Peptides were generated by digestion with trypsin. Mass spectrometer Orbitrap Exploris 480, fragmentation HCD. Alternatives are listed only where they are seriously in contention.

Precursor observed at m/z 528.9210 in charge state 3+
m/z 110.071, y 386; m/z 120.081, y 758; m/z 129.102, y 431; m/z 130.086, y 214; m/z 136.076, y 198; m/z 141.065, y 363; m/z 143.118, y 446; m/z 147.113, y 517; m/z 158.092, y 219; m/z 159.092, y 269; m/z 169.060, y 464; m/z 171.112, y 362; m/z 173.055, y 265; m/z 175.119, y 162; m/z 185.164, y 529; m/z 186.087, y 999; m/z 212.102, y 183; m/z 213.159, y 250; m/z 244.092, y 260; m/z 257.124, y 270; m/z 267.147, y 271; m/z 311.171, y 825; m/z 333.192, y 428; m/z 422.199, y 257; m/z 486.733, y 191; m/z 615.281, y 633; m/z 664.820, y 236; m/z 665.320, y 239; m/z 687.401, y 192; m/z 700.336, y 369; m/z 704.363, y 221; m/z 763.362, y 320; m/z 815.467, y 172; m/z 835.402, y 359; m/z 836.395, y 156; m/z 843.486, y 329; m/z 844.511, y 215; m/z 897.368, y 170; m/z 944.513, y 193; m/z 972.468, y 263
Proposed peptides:
- ANAVDAAHMIEEWK 0.99
PTMs: none
Calculated monoisotopic mass: 1583.7402 Da
Bond coverage: 8 of 13
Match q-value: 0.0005
Cleavage: one end was not made by the enzyme
Residues the ladder does not order: A1-N2, D5-A7, I10-E12
Peak labels:
186.087: b2
615.281: y10^2+
147.113: y1
169.060: b2-NH3
143.118: internal AV-CO
129.102: y1-H2O
333.192: y2
110.071: imm(H)
700.336: y12^2+
171.112: internal AV
835.402: y6
257.124: b3
159.092: imm(W)
972.468: y7
665.320: y11^2+ iso1
664.820: y11^2+
704.363: y5
158.092: a2
130.086: y1-NH3
486.733: y7^2+